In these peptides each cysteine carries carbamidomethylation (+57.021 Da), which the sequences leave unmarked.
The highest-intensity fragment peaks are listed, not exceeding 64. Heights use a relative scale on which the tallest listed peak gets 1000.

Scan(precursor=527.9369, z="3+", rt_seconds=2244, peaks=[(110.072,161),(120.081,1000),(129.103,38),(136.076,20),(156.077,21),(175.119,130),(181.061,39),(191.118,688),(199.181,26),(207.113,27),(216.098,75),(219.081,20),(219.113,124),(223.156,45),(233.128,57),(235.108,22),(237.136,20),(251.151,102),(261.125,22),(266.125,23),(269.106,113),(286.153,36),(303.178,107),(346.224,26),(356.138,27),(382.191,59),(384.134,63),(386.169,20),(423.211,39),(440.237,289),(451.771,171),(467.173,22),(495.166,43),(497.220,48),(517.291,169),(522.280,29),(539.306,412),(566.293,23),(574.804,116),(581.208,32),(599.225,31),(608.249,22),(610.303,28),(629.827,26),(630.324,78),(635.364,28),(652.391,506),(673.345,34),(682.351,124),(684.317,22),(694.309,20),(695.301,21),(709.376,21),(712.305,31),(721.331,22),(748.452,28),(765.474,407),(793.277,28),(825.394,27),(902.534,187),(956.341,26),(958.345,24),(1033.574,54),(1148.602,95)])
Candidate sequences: {"AFSQN[Deamidated]MHLIVHQR": "almost certain, 99%"}
Elemental formula: C69H108N22O19S | Intensity explained: 88% | Cleavages seen: 10 of 12 | Protein: Endothelial zinc finger protein induced by tumor necrosis factor alpha (ZNF71, Q9NQZ8) | Protein positions: 250-262 | Taxon: Homo sapiens
Marked peaks:
  175.119 y1+
  303.178 y2+
  440.237 y3+
  539.306 y4+
  652.391 y5+
  765.474 y6+
  902.534 y7+
  451.771 y7++
  1033.574 y8+
  517.291 y8++
  1148.602 y9+
  574.804 y9++
  682.351 y11++
  219.113 b2+
  286.153 y2-NH3+
  423.211 y3-NH3+
  522.280 y4-NH3+
  635.364 y5-NH3+
  748.452 y6-NH3+
  566.293 y9-NH3++
  630.324 y10-NH3++
  673.345 y11-H2O++
  191.118 a2+
  207.113 int(FS-CO)
  216.098 int(SQ)
  223.156 int(HL-CO)
  235.108 int(FS)
  237.136 int(VH)
  251.151 int(HL)
  266.125 int(HQ)
  269.106 int(MH)
  382.191 int(MHL)
  384.134 int(N[Deamidated]MH)
  497.220 int(N[Deamidated]MHL)
  110.072 imm. H
  120.081 imm. F

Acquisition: Taxonomy: Homo sapiens. The digesting enzyme was trypsin. Precursor fragmentation: HCD.